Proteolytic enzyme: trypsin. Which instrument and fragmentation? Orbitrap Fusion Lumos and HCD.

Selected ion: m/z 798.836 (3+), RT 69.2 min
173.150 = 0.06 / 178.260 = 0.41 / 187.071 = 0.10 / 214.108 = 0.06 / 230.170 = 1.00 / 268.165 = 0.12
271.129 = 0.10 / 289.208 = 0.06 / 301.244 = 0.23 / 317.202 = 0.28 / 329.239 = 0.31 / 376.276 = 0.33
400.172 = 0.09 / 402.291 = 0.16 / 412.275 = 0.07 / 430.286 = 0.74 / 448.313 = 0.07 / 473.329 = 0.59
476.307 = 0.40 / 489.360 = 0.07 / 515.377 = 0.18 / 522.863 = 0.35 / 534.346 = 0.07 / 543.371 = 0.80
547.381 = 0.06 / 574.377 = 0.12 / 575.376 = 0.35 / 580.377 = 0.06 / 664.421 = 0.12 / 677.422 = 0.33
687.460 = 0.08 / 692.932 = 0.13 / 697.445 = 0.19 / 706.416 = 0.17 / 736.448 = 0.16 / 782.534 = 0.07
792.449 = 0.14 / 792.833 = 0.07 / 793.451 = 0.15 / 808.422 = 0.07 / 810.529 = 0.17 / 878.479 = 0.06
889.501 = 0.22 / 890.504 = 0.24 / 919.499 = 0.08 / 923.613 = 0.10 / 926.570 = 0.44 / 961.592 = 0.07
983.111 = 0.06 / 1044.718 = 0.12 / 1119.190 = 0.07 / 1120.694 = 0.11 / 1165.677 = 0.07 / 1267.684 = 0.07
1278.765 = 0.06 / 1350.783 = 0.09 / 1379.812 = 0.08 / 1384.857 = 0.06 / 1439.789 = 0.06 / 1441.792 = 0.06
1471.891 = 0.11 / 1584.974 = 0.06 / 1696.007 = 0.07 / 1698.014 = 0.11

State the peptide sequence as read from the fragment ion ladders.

Since the precursor at m/z 798.836 has charge 3+, its neutral mass is 2393.486 Da.

y-ion series, C-terminus onward, starting at 19.018 (water plus a proton):
y1 376.276: +357.258 = K(+229.16)
y2 473.329: +97.053 = P
y3 574.377: +101.048 = T
y4 687.460: +113.083 = L/I
y5 1044.718: +357.258 = K(+229.16)
y(n) 1384.857: +340.139 = a stretch that the mass alone does not identify
y(n) 1471.891: +87.034 = S
y(n) 1584.974: +113.083 = L/I
From: last y ion; to: whole peptide (MH+); difference: 809.52 = a stretch that the mass alone does not identify

b ladder as read from the N-terminus, with a proton (1.007) as the base:
b1 317.202: +316.195 = S with the terminal +229.16
b2 430.286: +113.084 = L/I
b3 543.371: +113.085 = L/I
b5 697.445: +154.074 = possibly G + P (order not shown)
b6 810.529: +113.084 = L/I
b7 923.613: +113.084 = L/I
b(n) 1350.783: +427.170 = a stretch that the mass alone does not identify

What the steps support is [+229.1629]-SLL[154.074 Da]LLS[340.139 Da]K[+229.1629]LTPK[+229.1629]; they leave the rest open. Read L as L or I.

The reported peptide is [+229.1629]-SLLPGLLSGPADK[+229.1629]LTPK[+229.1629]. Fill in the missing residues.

The gap of 154.074 is PG, calculated 154.074.
The gap of 340.139 is GPAD, calculated 340.138.
Whole peptide: calculated 2393.487 Da, measured 2393.486.

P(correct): 99%
Fragment matches:
| m/z | ion |
|---|---|
| 376.276 | y1 |
| 473.329 | y2 |
| 574.377 | y3 |
| 687.460 | y4 |
| 1044.718 | y5 |
| 522.863 | y5++ |
| 580.377 | y6++ |
| 664.421 | y8++ |
| 1384.857 | y9 |
| 692.932 | y9++ |
| 1471.891 | y10 |
| 736.448 | y10++ |
| 1584.974 | y11 |
| 926.570 | y14++ |
| 983.111 | y15++ |
| 317.202 | b1 |
| 430.286 | b2 |
| 543.371 | b3 |
| 697.445 | b5 |
| 810.529 | b6 |
| 923.613 | b7 |
| 1350.783 | b12 |
| 961.592 | b15++ |
| 412.275 | b2-H2O |
| 289.208 | a1 |
| 402.291 | a2 |
| 515.377 | a3 |
| 782.534 | a6 |
| 792.833 | precursor-H2O+++ |
| 187.071 | int AD |
| 268.165 | int LPG |
| 230.170 | tag ion |